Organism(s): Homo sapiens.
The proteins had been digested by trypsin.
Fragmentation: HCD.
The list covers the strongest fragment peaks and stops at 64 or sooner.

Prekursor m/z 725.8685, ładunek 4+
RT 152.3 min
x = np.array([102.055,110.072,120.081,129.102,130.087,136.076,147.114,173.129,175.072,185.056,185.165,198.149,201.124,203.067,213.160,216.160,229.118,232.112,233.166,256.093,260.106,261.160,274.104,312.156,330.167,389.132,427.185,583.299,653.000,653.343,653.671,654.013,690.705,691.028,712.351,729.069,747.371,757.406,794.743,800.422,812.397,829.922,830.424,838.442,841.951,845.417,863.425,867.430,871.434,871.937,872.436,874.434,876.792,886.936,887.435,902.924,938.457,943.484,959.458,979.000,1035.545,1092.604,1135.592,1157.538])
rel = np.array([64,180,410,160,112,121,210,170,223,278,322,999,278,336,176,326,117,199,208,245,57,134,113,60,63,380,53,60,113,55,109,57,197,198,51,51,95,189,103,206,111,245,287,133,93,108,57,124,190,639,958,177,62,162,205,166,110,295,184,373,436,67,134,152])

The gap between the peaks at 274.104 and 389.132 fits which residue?
The match is aspartate (D): gap 115.028, residue mass 115.027.

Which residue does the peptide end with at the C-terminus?
The residue is lysine (K).

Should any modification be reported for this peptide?
Yes. Mods: carbamidomethylation on C22.

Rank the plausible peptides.
DSADIESILALNPRTQTHATLC[Carbamidomethyl]STSAK [very strong, 99%]

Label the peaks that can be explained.
1035.55	y19 2+
389.13	b4
979.00	y18 2+
203.07	b2
943.48	y17 2+
830.42	y15 2+ 13C
201.12	y2-NH3
185.06	b2-H2O
256.09	b3-H2O
829.92	y15 2+
175.07	a2
147.11	y1
800.42	y22 3+
887.44	y16 2+ 13C
690.71	y19 3+
757.41	y21 3+
110.07	imm(H)
886.94	y16 2+
129.10	y1-H2O
1135.59	y21 2+
867.43	y8
274.10	b3
653.00	y18 3+
130.09	y1-NH3
938.46	y9
102.06	imm(E)
330.17	int. IES
312.16	int. IES-H2O
712.35	b20 3+

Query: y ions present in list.
y1, y8, y9, y15, y16, y17, y18, y19, y21 and y22.